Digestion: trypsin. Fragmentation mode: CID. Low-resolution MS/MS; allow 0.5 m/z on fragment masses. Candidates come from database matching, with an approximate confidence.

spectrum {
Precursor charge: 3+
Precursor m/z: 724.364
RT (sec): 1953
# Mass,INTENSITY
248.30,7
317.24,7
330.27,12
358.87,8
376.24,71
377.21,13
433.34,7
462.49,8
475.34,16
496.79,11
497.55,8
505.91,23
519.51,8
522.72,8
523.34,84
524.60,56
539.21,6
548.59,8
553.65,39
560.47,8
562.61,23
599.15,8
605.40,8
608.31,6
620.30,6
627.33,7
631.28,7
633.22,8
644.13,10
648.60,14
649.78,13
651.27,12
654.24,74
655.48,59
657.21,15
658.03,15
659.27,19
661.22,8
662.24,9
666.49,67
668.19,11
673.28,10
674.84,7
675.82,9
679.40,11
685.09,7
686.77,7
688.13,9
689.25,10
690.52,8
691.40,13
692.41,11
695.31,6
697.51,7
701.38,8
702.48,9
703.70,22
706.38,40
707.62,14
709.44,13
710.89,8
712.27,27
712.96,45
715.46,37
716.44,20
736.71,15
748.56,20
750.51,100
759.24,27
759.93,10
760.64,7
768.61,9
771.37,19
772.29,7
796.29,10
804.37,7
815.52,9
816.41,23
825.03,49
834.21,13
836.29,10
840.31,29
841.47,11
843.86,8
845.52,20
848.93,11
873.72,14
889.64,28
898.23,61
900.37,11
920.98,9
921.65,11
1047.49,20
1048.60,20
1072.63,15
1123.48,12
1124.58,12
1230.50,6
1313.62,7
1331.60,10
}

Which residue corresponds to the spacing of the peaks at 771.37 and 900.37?
With a residue mass of 129.04, glutamate (E) matches the gap of 129.00.

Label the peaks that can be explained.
{"750.51": "b11-18(2+)", "523.34": "y2", "654.24": "y3", "376.24": "y1", "666.49": "b10(2+)", "898.23": "b13(2+)", "825.03": "b12(2+)", "840.31": "y4", "759.24": "b11(2+)", "771.37": "b5", "377.21": "y1 13C", "841.47": "y4 13C", "900.37": "b6", "1331.60": "b10", "772.29": "b5 13C", "627.33": "y8-18(2+)", "317.24": "b1", "1313.62": "b10-18", "1230.50": "b9"}

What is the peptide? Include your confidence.
1. (tmt)-SPLEDETDNTWMFK(tmt) (secure, 99%)